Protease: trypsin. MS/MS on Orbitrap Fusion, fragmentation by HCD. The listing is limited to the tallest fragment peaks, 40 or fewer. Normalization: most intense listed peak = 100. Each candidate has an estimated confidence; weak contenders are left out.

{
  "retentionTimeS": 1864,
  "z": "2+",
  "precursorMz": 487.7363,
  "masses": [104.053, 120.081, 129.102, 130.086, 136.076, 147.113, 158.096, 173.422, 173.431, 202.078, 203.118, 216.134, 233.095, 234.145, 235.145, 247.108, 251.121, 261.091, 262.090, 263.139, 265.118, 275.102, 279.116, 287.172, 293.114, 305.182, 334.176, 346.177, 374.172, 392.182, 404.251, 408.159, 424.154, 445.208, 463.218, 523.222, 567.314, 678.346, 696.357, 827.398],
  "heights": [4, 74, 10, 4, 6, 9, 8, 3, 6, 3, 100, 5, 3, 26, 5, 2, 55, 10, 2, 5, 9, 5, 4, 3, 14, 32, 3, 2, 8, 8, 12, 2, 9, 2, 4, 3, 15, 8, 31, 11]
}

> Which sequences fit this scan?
{"FMEYVASK": "99%"}

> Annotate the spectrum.
104.053: immonium M; 120.081: immonium F; 129.102: y1-H2O; 130.086: y1-NH3; 136.076: immonium Y; 147.113: y1; 216.134: y2-H2O; 233.095: ME-CO internal; 234.145: y2; 235.145: YV-CO internal; 251.121: a2; 261.091: ME internal; 263.139: YV internal; 265.118: EY-CO internal; 275.102: EY-H2O internal; 279.116: b2; 287.172: y3-H2O; 293.114: EY internal; 305.182: y3; 334.176: YVA internal; 374.172: EYV-H2O internal; 392.182: EYV internal; 404.251: y4; 408.159: b3; 424.154: MEY internal; 463.218: EYVA internal; 523.222: MEYV internal; 567.314: y5; 678.346: y6-H2O; 696.357: y6; 827.398: y7

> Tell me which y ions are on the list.
y1, y2, y3, y4, y5, y6 and y7.

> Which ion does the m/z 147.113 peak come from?
The m/z 147.113 peak is y1, meaning the last residue (K), charge 1+.

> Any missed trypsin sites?
The peptide contains none.